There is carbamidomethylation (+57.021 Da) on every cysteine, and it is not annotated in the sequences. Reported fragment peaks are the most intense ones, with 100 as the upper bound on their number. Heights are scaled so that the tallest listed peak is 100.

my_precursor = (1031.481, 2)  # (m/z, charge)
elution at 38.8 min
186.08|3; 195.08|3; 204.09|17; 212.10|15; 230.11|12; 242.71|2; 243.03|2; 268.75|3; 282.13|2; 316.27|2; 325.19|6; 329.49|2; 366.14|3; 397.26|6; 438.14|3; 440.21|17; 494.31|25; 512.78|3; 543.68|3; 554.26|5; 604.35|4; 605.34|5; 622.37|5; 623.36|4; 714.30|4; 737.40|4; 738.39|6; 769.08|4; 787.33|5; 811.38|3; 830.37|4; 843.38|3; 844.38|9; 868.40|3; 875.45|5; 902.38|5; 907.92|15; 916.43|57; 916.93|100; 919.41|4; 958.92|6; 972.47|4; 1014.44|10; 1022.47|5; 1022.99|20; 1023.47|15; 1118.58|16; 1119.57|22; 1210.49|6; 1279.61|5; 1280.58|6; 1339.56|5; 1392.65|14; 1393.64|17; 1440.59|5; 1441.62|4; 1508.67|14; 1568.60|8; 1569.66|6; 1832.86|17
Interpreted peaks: y(3) (397.26) | y(4) (494.31) | y(5) (623.36) | y(6) (738.39) | y(7) (875.45) | y(9) (1119.57) | y(10) (1279.61) | y(11) (1393.64) | y(12) (1508.67) | y(13)(2+) (811.38) | y(14)(2+) (868.40) | y(15) (1832.86) | y(15)(2+) (916.93) | b(2) (230.11) | y(15)-H2O(2+) (907.92) | y(16)-NH3(2+) (972.47) | b(2)-H2O (212.10) | precursor-H2O(2+) (1022.47) | precursor-NH3(2+) (1022.99) | int. PNL (325.19) | int. PNLD (440.21) | int. PNLDN (554.26) | int. PNLDNC (714.30)
What it could be:
#1 TQPNLDNCPFHDQ(deam)PHLK, probability 70%

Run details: Organism: Homo sapiens. Sample details: health: colorectal cancer. Digestion was done with trypsin. Mass spectrometer: Q Exactive. Fragmentation method: HCD.